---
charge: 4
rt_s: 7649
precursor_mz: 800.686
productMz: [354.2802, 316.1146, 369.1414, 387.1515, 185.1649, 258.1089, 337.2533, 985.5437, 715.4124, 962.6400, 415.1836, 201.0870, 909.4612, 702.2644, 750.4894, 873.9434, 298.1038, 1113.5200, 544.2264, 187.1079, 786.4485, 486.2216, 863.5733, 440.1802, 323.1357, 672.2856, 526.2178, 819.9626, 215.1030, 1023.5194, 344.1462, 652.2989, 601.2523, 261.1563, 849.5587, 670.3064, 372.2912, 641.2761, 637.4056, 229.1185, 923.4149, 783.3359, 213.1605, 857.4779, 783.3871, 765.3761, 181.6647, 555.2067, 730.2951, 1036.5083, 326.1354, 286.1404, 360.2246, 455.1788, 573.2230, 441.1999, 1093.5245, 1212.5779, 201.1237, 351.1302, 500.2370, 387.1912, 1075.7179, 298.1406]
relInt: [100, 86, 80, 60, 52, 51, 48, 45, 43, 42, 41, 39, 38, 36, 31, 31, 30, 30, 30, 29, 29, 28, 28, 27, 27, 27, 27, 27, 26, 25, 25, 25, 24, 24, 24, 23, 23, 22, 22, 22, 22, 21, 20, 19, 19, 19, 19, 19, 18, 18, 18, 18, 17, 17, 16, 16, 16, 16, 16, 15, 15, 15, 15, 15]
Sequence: GIPDEAIDPGGALLLEPGTLATLGAAAGDLVGVR
Reliability: 60%
Precursor neutral mass: 3198.715 Da
Labelled peaks: 715.4124 -> y7, 786.4485 -> y8, 819.9626 -> y18++, 857.4779 -> y9, 985.5437 -> y11, 1093.5245 -> b12

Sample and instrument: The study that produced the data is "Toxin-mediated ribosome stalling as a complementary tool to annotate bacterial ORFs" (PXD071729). Sample origin: Mycobacterium tuberculosis H37Rv. Enzyme: trypsin. For these measurements the instrument was Orbitrap Eclipse.